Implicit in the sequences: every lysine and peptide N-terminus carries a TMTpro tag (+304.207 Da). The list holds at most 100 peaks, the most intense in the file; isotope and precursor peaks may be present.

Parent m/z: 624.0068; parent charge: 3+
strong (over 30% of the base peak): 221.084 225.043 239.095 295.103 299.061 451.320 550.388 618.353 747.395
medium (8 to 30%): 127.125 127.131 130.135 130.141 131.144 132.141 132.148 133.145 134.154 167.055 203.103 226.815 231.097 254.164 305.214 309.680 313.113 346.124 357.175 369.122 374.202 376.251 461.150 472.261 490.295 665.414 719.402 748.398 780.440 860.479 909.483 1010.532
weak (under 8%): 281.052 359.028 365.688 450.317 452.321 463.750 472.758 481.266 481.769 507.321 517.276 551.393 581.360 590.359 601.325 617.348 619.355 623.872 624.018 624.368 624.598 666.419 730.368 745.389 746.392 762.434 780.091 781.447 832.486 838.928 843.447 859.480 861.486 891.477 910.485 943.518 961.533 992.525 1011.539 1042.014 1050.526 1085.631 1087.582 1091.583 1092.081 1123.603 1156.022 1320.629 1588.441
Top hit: ANQEITEN(deam)DVK
Reliability: 99%
Could also be: -
Modifications: deamidation on N8
Cleavages seen: 10 of 10
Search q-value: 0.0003
Protein match: DNA-directed RNA polymerase subunit beta' (rpoC, Q6MJ10)
Organism: Bdellovibrio bacteriovorus
Neutral mass: 1868.999 Da
Stretches of unproven order: none
Ions assigned: tag reporter 127.125 | tag reporter 127.131 | tag reporter 130.135 | tag reporter 130.141 | tag reporter 131.144 | tag reporter 132.141 | tag reporter 132.148 | tag reporter 133.145 | tag reporter 134.154 | internal TE-CO 203.103 | internal TE 231.097 | whole tag 305.214 | internal TEN(deam) 346.124 | b1+ 376.251 | y1+ 451.320 | y1+ iso1 452.321 | internal TEN(deam)D 461.150 | b2+ 490.295 | y2+ 550.388 | y2+ iso1 551.393 | a3+ 590.359 | b3-NH3+ 601.325 | b3+ 618.353 | b3+ iso1 619.355 | y3+ 665.414 | y3+ iso1 666.419 | a4+ 719.402 | b4-NH3+ 730.368 | b4+ 747.395 | b4+ iso1 748.398 | y4-H2O+ 762.434 | y4+ 780.440 | y4+ iso1 781.447 | a5+ 832.486 | b5-NH3+ 843.447 | b5+ 860.479 | b5+ iso1 861.486 | y5-H2O+ 891.477 | y5+ 909.483 | y5+ iso1 910.485 | b6-H2O+ 943.518 | b6+ 961.533 | y6-H2O+ 992.525 | y6+ 1010.532 | y6+ iso1 1011.539 | b9+ 1320.629

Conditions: The digest was prepared with trypsin. The mass spectrometer used for acquisition was Orbitrap Fusion Lumos.